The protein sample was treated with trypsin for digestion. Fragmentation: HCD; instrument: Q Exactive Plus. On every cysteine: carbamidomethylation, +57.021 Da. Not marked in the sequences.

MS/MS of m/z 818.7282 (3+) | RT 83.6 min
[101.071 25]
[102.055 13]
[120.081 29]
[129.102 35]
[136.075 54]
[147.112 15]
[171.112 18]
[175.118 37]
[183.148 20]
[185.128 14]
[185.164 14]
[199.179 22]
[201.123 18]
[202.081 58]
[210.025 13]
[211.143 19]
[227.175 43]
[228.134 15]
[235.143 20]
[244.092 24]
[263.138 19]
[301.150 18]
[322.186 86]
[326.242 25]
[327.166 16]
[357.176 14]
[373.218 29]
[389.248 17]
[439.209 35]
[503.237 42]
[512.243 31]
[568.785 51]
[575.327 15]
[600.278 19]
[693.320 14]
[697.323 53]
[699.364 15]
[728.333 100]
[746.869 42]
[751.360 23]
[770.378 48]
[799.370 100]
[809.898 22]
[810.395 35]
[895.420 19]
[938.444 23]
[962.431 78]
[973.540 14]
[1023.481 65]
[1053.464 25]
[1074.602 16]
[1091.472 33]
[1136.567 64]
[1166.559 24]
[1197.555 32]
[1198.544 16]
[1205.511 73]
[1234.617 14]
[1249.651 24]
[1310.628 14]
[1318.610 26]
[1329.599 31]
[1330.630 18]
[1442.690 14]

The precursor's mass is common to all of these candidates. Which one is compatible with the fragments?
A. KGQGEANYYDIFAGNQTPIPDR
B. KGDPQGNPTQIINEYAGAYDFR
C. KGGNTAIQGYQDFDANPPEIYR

Candidate B. In terms of matched b and y ions, the counts are 1 for A, 18 for B and 1 for C.

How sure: confident
Fragment assignments:
m/z 101.071: imm Q
m/z 102.055: imm E
m/z 120.081: imm F
m/z 136.075: imm Y
m/z 175.118: y(1)
m/z 199.179: int(II-CO)
m/z 227.175: int(II)
m/z 228.134: int(IN)
m/z 244.092: int(NE)
m/z 301.150: b(3)
m/z 322.186: y(2)
m/z 327.166: int(PTQ)
m/z 357.176: int(INE)
m/z 439.209: b(9)-H2O^2
m/z 503.237: b(10)-H2O^2
m/z 512.243: b(10)^2
m/z 568.785: b(11)^2
m/z 600.278: y(4)
m/z 697.323: b(7)
m/z 728.333: y(6)
m/z 746.869: b(14)^2
m/z 799.370: y(7)
m/z 895.420: b(9)
m/z 962.431: y(8)
m/z 1023.481: b(10)
m/z 1091.472: y(9)
m/z 1136.567: b(11)
m/z 1205.511: y(10)
m/z 1249.651: b(12)
m/z 1318.610: y(11)